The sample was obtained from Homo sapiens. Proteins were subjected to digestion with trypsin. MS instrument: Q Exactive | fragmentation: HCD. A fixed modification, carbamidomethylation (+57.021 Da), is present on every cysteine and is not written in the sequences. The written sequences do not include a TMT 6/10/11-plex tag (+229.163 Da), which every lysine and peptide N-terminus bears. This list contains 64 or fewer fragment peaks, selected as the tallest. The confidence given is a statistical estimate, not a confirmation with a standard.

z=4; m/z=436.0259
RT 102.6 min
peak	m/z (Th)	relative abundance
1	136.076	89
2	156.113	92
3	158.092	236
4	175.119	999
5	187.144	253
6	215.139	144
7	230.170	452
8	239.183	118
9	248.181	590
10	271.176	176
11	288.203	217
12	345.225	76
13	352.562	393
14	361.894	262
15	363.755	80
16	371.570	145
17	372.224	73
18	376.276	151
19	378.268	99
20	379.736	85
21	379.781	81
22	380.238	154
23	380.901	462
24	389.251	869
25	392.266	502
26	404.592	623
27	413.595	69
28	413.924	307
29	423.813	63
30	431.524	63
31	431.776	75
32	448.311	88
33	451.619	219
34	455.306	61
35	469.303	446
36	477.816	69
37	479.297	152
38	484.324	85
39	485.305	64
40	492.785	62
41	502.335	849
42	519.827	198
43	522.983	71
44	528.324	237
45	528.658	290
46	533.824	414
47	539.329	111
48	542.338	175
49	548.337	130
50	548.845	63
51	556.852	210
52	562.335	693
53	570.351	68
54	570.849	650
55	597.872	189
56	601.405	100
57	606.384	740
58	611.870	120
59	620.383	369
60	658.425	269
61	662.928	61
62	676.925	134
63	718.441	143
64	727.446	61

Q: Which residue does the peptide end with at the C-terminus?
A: R = arginine.

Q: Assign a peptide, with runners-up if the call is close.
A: RKGPGEGVLTLR
Match probability: 99%

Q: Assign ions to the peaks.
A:
175.119,y1
389.251,y3
502.335,y4
562.335,b7-NH3++
570.849,b7++
392.266,b3-NH3++
380.901,b7+++
230.170,intact tag
469.303,b5-NH3++
533.824,b6-NH3++
620.383,b8++
413.924,b8+++
658.425,y6
361.894,b6+++
187.144,int(LT-CO)
158.092,y1-NH3
451.619,b9+++
288.203,y2
271.176,y2-NH3
542.338,b6++
215.139,int(LT)
718.441,b10-H2O++
676.925,b9++
611.870,b8-NH3++
601.405,y5
484.324,y4-H2O
363.755,b2-NH3++
431.776,p-H2O++++ 13C
372.224,y3-NH3
477.816,b5++
485.305,b10+++
431.524,p-H2O++++
727.446,b10++

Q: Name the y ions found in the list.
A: y1, y2, y3, y4, y5 and y6.